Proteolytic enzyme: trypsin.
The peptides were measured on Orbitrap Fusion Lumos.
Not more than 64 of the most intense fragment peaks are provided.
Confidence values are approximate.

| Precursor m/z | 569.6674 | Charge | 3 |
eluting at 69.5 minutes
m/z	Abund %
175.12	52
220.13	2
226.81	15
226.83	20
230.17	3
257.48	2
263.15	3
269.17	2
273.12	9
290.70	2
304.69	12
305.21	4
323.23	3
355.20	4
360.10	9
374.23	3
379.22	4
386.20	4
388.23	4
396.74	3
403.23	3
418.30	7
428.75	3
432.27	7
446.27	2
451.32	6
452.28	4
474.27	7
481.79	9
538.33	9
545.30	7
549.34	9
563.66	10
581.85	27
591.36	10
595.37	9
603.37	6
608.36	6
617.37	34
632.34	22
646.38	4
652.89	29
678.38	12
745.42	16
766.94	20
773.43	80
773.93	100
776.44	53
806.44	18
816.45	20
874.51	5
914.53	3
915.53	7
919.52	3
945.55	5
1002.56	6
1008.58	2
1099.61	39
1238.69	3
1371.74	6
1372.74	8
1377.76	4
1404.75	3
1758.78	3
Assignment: (+304.21)-FRPSVAISAALDR [high, 99%]
Modifications: a TMTpro tag on the N-terminus | Formula: C70[13C]7H128N20[15N]2O21 | Theoretical neutral mass: 1705.9800 Da | Precursor error: +0.2 ppm | Protein: PLD phosphodiesterase domain-containing protein (Bd1257, Q6MNJ6) | Protein positions: 588-600 | Neutral mass: 1705.980 Da
Ions assigned:
175.12 → y1
1099.61 → y11
617.37 → b9++
652.89 → b10++
581.85 → b8++
632.34 → y6
766.94 → b12++
816.45 → y8
745.42 → y7
304.69 → b2++
591.36 → b2-NH3
563.66 → p-H2O+++
538.33 → b7++
481.79 → b6++
273.12 → y2-NH3
545.30 → y5
915.53 → y9
474.27 → y4
1002.56 → y10
608.36 → b9-H2O++
874.51 → b5-NH3
945.55 → b6-NH3
305.21 → intact tag
452.28 → b1
386.20 → y3-NH3
355.20 → internal PSVA
388.23 → b4-NH3++
396.74 → b4++
403.23 → y3
1238.69 → y12-NH3
446.27 → b5++